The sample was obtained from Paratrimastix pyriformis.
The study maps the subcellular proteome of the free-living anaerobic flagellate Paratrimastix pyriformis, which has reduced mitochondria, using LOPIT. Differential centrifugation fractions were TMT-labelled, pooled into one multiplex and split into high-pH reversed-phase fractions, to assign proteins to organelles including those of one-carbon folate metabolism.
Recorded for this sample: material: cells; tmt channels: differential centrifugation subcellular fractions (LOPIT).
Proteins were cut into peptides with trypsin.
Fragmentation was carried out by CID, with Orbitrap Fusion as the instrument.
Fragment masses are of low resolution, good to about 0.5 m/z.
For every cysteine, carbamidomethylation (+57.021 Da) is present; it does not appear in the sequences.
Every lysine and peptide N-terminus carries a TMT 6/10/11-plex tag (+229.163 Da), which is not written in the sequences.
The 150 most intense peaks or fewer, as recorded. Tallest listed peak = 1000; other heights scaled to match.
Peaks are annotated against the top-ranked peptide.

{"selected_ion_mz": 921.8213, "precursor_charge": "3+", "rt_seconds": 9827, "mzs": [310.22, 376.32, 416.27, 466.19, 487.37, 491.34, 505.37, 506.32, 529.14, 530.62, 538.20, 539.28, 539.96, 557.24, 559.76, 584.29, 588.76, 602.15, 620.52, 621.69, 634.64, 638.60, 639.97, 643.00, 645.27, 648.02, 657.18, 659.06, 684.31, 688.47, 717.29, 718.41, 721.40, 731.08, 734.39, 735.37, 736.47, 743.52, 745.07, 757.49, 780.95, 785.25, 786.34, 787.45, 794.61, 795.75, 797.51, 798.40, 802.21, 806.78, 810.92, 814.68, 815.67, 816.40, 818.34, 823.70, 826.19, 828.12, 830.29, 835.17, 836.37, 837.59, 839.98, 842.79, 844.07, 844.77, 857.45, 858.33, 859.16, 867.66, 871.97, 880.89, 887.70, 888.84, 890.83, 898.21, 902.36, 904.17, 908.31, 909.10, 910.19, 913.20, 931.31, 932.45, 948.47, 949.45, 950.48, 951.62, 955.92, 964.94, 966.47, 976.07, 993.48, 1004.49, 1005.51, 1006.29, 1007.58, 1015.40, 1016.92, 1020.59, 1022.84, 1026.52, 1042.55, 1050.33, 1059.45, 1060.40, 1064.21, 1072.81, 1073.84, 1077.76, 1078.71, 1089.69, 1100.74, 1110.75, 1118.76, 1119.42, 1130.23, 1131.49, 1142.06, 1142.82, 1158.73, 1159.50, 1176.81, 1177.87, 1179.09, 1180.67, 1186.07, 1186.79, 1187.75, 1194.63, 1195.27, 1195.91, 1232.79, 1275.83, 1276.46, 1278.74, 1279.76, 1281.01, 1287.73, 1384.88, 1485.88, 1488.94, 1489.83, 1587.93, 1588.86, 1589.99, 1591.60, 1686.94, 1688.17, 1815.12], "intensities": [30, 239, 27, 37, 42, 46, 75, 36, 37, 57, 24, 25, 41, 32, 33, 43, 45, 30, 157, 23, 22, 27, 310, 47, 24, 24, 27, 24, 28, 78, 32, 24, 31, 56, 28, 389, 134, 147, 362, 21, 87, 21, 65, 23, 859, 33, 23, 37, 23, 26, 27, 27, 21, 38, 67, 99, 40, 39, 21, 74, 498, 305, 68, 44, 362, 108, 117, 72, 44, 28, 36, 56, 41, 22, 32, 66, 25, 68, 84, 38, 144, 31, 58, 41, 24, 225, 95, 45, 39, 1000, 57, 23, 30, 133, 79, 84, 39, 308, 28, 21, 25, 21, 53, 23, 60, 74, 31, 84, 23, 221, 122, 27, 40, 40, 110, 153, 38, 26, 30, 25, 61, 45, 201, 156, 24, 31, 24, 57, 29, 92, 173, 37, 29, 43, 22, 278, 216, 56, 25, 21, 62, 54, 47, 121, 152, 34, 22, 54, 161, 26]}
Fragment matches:
376.32	y1
505.37	y2
620.52	y3
735.37	y4
836.37	y5
949.45	y6
1077.76	y7
1176.81	y8
1275.83	y9
1485.88	y11
743.52	y11²⁺
823.70	y12²⁺
416.27	b1
857.45	b5
1004.49	b6
1118.76	b7
1278.74	b8
639.97	b8²⁺
1488.94	b10
745.07	b10²⁺
1587.93	b11
794.61	b11²⁺
1686.94	b12
844.07	b12²⁺
1815.12	b13
908.31	b13²⁺
964.94	b14²⁺
1015.40	b15²⁺
1072.81	b16²⁺
1194.63	b18²⁺
1006.29	b15-H2O²⁺
621.69	y3 isotope
736.47	y4 isotope
858.33	b5 isotope
950.48	y6 isotope
1005.51	b6 isotope
1078.71	y7 isotope
1177.87	y8 isotope
1279.76	b8 isotope
1489.83	b10 isotope
Peptide candidates:
- WLQEAFNCPLVVQLTDDEK | very high, 99%
Modified residues: only the fixed ones; Elemental formula: C119[13C]8H197N27[15N]2O37S; Theoretical neutral mass: 2762.4355 Da; Intensity explained: 61%; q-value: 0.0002; From protein: tryptophan--tRNA ligase (PAPYR_5765, A0ABQ8UH60); Position in protein: 102-120; Organism: Paratrimastix pyriformis; Precursor neutral mass: 2762.442 Da; Order taken from the database: L2-A5, P9-L10